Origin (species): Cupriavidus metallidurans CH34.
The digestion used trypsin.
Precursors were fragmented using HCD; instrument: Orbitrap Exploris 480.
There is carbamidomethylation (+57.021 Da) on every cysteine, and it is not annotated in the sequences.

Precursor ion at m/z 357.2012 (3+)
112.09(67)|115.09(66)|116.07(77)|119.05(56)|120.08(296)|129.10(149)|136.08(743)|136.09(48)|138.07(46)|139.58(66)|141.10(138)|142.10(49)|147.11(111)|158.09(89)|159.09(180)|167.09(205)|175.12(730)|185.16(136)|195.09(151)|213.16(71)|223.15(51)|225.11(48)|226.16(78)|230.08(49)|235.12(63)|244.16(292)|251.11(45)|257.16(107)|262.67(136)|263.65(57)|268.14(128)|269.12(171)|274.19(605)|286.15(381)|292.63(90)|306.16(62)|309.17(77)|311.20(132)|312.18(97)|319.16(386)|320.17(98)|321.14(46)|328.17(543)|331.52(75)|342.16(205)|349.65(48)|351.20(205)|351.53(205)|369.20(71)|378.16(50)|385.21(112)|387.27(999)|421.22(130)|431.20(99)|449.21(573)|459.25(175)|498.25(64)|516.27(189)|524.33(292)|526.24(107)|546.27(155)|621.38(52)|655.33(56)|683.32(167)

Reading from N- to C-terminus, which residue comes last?
Arginine, symbol R.

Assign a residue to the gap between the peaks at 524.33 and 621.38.
Measured gap 97.05 versus residue mass 97.05: a match to proline (P).

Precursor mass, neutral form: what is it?
The value is 1068.582 Da, the product of (m/z − 1.00728) and 3.

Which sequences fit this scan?
ERYPHIVR
Estimated confidence: confident
Alternative assignments: n/a

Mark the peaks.
y1 (175.12), y2 (274.19), y3 (387.27), y4 (524.33), y4++ (262.67), y5 (621.38), y5++ (311.20), b2 (286.15), b3 (449.21), b3++ (225.11), b4 (546.27), b5 (683.32), b5++ (342.16), y1-NH3 (158.09), y2-NH3 (257.16), b2-H2O (268.14), b2-NH3 (269.12), b3-H2O (431.20), a3 (421.22), a5 (655.33), precursor-H2O+++ (351.20), precursor-NH3+++ (351.53), int(IV-CO) (185.16), int(IV) (213.16), int(PH) (235.12), int(RY) (320.17), Imm-R-NH3 (112.09), Imm-Y (136.08)